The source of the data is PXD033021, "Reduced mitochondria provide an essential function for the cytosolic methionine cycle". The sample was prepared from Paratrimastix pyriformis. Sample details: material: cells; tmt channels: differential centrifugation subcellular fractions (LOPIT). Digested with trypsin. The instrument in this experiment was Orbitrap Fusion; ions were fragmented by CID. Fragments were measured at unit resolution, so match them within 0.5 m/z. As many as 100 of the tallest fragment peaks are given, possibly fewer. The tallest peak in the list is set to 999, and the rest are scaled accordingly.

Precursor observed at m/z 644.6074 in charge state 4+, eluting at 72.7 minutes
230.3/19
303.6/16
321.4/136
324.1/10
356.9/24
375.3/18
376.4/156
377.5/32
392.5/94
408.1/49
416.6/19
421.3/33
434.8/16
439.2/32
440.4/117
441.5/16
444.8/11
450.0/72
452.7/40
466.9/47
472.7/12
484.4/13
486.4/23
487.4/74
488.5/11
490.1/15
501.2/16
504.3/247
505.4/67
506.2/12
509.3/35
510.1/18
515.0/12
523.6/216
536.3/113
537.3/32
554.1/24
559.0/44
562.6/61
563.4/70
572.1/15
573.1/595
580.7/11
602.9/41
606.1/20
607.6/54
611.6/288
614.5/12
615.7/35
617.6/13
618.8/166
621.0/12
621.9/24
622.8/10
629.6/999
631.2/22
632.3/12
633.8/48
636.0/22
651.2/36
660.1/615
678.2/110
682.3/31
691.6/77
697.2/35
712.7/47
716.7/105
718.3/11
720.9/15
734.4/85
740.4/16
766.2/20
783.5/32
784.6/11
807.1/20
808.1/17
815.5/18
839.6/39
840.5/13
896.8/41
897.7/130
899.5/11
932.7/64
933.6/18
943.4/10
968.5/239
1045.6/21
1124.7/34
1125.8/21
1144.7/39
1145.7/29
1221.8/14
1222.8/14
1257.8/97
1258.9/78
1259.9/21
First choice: [+229.1629]-RPTSC[+57.0215]TLVLPPPEDAAHQK[+229.1629]
Certainty: firm
Molecular formula: C107[13C]8H189N29[15N]2O33S; Monoisotopic mass: 2574.3994 Da; Explained intensity: 68%; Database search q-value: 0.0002; Taxon: Paratrimastix pyriformis; Order not shown by the fragments: R1-T6, P12-E13
Fragment matches:
* 321.4 = y3²⁺
* 356.9 = y4²⁺
* 376.4 = y1
* 377.5 = y1+i
* 392.5 = y5²⁺
* 440.4 = y10³⁺
* 450.0 = y6²⁺
* 466.9 = b6²⁺
* 486.4 = y2-H2O
* 487.4 = y2-NH3
* 488.5 = y2-NH3+i
* 504.3 = y2
* 505.4 = y2+i
* 523.6 = b7²⁺
* 573.1 = b8²⁺
* 611.6 = y9²⁺
* 629.6 = b9²⁺
* 660.1 = y10²⁺
* 678.2 = b10²⁺
* 712.7 = y4
* 716.7 = y11²⁺
* 734.4 = b18³⁺
* 783.5 = y5
* 784.6 = y5+i
* 839.6 = b13²⁺
* 1045.6 = b7
* 1124.7 = y8
* 1125.8 = y8+i
* 1144.7 = b8
* 1145.7 = b8+i
* 1257.8 = b9
* 1258.9 = b9+i